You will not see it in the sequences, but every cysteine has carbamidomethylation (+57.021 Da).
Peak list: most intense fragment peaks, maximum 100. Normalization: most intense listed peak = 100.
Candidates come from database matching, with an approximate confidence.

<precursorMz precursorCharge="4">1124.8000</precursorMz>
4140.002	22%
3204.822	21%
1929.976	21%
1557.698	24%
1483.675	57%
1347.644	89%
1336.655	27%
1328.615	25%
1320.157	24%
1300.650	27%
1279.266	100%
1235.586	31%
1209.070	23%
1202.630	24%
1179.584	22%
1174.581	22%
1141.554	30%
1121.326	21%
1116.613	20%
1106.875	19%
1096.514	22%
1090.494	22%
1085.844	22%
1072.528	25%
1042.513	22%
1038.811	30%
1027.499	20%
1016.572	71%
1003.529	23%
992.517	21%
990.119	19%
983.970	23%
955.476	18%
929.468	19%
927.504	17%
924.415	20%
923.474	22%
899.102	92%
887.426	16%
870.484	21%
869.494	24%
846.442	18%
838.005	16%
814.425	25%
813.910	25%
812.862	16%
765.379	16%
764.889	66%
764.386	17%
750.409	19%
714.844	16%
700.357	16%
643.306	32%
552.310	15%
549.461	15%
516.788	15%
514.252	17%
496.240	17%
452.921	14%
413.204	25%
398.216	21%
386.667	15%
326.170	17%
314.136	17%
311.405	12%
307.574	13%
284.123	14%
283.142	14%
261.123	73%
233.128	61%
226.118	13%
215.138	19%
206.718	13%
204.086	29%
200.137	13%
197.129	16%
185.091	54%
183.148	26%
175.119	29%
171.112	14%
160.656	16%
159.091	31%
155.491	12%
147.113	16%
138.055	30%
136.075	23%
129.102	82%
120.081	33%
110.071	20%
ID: SPIDTFPTDPIKESSWPQGFGQLTQLGMEQHYELGEYIR as its M+1 isotope
Certainty: 0.90
Molecular formula: C203H300N50O64S; Theoretical neutral mass: 4494.1478 Da; Bond coverage: 12 of 38; From protein: Prostatic acid phosphatase (ACP3, P15309); Taxon: Homo sapiens; Precursor neutral mass: 4495.171 Da (M+1 peak); Order not shown by the fragments: S1-P2, I3-D4, F6-D9, P10-S14, S15-W16, P17-L23, T24-L26, G27-Q30, Y32-E33, L34-I38
Peak assignments: immonium H at 110.071 | immonium F at 120.081 | immonium Y at 136.075 | immonium W at 159.091 | y1 at 175.119 | b2 at 185.091 | int(PQG) at 283.142 | int(PTD) at 314.136 | int(PID) at 326.170 | b4 at 413.204 | b5-18 at 496.240 | b5 at 514.252 | b6-18 at 643.306 | y6 at 750.409 | b14^2 at 764.889 | y13^2 at 812.862 | y16^2 at 983.970 | y8 at 1042.513 | y30^3 at 1174.581 | y9 at 1179.584 | y23^2 at 1347.644

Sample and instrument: The sample derives from Homo sapiens. Conditions of this sample: material: ejaculated spermatozoa. Protein digestion was performed with trypsin. The fragmentation method was HCD.